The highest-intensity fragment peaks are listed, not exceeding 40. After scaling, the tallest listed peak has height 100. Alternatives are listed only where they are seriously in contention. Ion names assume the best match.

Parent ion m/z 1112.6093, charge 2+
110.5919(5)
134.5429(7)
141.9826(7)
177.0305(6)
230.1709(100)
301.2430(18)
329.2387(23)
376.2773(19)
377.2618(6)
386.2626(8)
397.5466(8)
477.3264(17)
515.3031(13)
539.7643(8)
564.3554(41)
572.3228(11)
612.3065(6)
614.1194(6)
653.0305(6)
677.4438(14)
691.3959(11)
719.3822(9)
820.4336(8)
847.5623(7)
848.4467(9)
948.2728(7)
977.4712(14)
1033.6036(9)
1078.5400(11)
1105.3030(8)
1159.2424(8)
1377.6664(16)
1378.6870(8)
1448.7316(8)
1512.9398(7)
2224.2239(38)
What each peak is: tag ion at 230.1709, a1 at 301.2430, b1 at 329.2387, y1 at 376.2773, b2 at 386.2626, y2 at 477.3264, b3 at 515.3031, y3 at 564.3554, b4 at 572.3228, y4 at 677.4438, a5 at 691.3959, b5 at 719.3822, b6 at 848.4467, b7 at 977.4712, y8 at 1033.6036, b8 at 1078.5400, b11 at 1377.6664, b12 at 1448.7316, p at 2224.2239
Peptide matches: {"(+229.16)-VGEGFEETLGEAVISTK(+229.16)": "50%", "(+229.16)-VGEGFEETLGEAVLSTK(+229.16)": "50%"}

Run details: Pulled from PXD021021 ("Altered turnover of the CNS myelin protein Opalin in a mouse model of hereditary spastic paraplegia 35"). Sample from Mus musculus. The sample: material: brain myelin; mixed conditions: wild type and FA2H knockout at 6, 13 and 17 months. Proteolysis was carried out with trypsin. Measured on LTQ Orbitrap Velos. Peaks come from MaxQuant's processed lists, in which most multiply charged fragments are given as 1+.